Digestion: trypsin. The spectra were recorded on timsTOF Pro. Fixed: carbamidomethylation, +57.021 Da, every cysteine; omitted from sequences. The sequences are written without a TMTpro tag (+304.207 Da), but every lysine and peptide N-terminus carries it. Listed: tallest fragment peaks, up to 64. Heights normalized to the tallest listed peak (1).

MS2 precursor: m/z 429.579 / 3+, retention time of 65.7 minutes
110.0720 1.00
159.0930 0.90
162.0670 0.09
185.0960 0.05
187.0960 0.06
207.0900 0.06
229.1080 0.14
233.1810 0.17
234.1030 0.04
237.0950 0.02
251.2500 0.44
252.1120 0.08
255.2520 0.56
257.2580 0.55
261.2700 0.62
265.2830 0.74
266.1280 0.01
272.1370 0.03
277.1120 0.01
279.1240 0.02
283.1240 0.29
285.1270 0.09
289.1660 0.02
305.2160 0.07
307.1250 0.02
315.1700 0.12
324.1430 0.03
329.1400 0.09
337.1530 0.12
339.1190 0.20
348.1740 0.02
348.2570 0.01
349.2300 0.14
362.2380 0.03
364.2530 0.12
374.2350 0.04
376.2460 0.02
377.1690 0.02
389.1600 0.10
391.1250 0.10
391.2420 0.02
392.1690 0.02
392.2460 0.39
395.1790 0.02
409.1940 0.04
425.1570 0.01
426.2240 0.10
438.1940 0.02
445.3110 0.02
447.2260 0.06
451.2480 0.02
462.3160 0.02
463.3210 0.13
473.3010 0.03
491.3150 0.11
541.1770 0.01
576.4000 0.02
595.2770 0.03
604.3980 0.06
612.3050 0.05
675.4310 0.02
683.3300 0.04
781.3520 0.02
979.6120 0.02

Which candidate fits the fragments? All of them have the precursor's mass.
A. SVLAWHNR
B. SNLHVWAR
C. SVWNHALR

A.

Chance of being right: 0.99
Ion assignments:
y2 +NR 289.1660
y3 +H 426.2240
y4 +W 612.3050
y5 +A 683.3300
b1 +S 392.2460
b2 +V 491.3150
b3 +L 604.3980
b4 +A 675.4310
y2-NH3 272.1370
y3-NH3 409.1940
y4-NH3 595.2770
b2-H2O 473.3010
a1 364.2530
a2 463.3210
a3 576.4000
imm(H) 110.0720
imm(W) 159.0930
cleaved tag 305.2160